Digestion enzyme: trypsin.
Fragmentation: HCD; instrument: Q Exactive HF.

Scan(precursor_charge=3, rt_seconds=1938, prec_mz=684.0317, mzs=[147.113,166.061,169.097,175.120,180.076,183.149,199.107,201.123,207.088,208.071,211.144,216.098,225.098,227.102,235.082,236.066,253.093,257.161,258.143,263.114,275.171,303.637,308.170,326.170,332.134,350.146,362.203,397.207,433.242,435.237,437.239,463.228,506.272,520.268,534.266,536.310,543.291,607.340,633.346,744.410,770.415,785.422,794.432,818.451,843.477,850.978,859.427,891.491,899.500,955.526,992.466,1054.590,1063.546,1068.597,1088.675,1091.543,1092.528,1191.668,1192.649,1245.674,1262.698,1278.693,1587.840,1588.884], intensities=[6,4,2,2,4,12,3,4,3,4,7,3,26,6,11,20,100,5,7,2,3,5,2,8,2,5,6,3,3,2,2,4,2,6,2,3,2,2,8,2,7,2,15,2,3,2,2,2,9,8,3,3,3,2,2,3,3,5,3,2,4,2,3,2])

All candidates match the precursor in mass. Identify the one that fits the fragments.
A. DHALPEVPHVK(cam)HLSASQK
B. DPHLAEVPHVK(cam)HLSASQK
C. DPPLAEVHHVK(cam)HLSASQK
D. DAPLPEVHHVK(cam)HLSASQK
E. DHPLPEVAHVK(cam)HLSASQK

Option E: DHPLPEVAHVK(cam)HLSASQK. Ion types: b and y; matched: 14 for A, 17 for B, 11 for C, 12 for D and 19 for E.

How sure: fairly confident
Peaks accounted for: 253.09 is b2; 225.10 is a2; 794.43 is y14 2+; 183.15 is internal PL-CO; 235.08 is b2-H2O; 899.50 is y16 2+; 955.53 is y8; 633.35 is y6; 326.17 is internal PEV; 770.42 is y7; 258.14 is y2-NH3; 211.14 is internal PL; 520.27 is y5; 362.20 is y3; 227.10 is internal PE; 147.11 is y1; 350.15 is b3; 1191.67 is y10; 257.16 is y2-H2O; 463.23 is b4; 1262.70 is y11; 201.12 is internal LS; 1054.59 is y9; 433.24 is y4; 216.10 is internal SQ; 536.31 is internal PLPEV; 275.17 is y2; 199.11 is internal PE-CO; 397.21 is internal PEVA; 1587.84 is y14; 534.27 is internal PEVAH; 435.24 is a4; 308.17 is internal VAH; 332.13 is b3-H2O; 437.24 is internal PLPE; 850.98 is y15 2+; 607.34 is internal PLPEVA; 859.43 is b8; 1245.67 is y11-NH3; 785.42 is y14-H2O 2+